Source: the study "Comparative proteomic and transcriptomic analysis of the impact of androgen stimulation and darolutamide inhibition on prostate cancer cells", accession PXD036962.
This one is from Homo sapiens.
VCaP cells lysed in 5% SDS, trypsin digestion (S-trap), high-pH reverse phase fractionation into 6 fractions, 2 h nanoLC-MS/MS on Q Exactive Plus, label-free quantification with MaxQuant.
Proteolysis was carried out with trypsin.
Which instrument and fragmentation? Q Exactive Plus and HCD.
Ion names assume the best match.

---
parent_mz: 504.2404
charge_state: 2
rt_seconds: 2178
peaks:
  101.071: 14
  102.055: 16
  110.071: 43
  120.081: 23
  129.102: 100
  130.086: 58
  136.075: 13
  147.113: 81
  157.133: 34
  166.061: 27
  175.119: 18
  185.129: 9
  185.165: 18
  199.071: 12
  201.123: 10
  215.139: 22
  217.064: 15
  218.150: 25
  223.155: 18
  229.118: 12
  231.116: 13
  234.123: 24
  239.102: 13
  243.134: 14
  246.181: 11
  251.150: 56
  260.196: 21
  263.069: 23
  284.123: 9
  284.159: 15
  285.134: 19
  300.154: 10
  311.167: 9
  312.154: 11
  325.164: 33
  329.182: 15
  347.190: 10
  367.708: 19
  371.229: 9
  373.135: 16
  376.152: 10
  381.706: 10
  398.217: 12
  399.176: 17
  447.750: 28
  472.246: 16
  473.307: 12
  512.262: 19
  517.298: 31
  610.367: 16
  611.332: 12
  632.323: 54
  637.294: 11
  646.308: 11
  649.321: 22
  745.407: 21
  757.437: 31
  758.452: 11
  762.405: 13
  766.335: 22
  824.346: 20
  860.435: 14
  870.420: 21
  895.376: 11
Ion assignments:
y(1): 147.113
y(2): 260.196
y(4): 517.298
y(5): 632.323
y(6): 745.407
y(7): 860.435
b(2): 263.069
b(3): 376.152
y(1)-H2O: 129.102
y(1)-NH3: 130.086
y(3)-NH3: 371.229
b(2)-CH4SO: 199.071
b(3)-CH4SO: 312.154
internal DEQ: 373.135
imm Q: 101.071
imm E: 102.055
Potential peptides:
1. M(ox)DLDEQLK (confidence 0.99)
Mods: oxidation on M1
Precursor mass error: +2.1 ppm
Explained intensity: 36%
Protein match: Transcription elongation factor SPT5 (SUPT5H, O00267)
Position in protein: 1067-1074
Organism: Homo sapiens